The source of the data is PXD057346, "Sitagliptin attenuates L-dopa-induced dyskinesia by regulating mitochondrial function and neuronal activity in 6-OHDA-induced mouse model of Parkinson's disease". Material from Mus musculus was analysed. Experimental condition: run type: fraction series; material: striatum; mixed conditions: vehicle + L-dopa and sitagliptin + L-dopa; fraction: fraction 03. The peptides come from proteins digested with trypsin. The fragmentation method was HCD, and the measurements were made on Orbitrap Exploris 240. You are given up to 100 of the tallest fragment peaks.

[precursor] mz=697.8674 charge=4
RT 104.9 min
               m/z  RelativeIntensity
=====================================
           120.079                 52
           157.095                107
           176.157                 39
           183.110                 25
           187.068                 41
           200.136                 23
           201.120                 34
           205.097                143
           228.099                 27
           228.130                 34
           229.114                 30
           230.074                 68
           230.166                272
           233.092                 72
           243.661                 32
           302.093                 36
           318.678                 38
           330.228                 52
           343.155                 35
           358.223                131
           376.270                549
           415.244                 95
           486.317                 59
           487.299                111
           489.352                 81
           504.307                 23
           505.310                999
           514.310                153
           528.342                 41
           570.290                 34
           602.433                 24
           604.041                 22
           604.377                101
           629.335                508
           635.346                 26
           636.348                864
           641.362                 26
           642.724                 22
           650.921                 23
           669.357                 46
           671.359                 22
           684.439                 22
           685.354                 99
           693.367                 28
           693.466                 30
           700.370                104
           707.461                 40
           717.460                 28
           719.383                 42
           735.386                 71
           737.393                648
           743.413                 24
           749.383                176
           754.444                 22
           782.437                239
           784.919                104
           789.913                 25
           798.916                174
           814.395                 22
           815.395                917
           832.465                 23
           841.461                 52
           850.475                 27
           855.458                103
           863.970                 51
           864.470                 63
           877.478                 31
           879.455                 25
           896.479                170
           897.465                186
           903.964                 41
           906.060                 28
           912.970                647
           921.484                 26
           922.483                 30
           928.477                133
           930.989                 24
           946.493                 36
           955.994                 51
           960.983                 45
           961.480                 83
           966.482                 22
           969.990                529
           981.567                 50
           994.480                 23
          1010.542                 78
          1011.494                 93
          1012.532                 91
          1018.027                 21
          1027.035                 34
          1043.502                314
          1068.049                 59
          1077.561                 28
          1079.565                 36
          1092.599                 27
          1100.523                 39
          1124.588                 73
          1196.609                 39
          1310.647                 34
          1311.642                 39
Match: [+229.1629]-QGVDADIN[+0.9840]GLRQVLDNLTMEK[+229.1629]
Match probability: 99%
Elemental formula: C113[13C]8H204N30[15N]2O40S; Calculated mass: 2787.4842 Da; Bonds covered: 19 of 20; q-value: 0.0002; Protein: Keratin, type I cytoskeletal 9 (KRT9, P35527); Neutral mass: 2787.440 Da; Order not shown by the fragments: L10-R11
Peak identities: int(GV) 157.10, int(DA) 187.07, int(QV-CO) 200.14, int(DI-CO) 201.12, int(TM-CO) 205.10, int(QV) 228.13, int(DI) 229.11, int(DN) 230.07, cleaved tag 230.17, int(TM) 233.09, int(DAD) 302.09, y3++ 318.68, a1 330.23, int(LDN) 343.16, b1 358.22, y1 376.27, b2 415.24, a3 486.32, y2-H2O 487.30, y2 505.31, b3 514.31, b4 629.34, y3 636.35, b11++ 685.35, precursor-H2O++++ 693.37, b5 700.37, y4-H2O 719.38, y4 737.39, b12++ 749.38, b13-H2O++ 789.91, b13++ 798.92, b6 815.40, y5-H2O 832.47, y5 850.48, b14++ 855.46, y13-H2O++ 864.47, b15-H2O++ 903.96, b15++ 912.97, y14-NH3++ 922.48, b7 928.48, y14++ 930.99, b16-H2O++ 960.98, b16-NH3++ 961.48, b16++ 969.99, b17-NH3++ 1018.03, b8 1043.50, b18-H2O++ 1068.05, b9 1100.52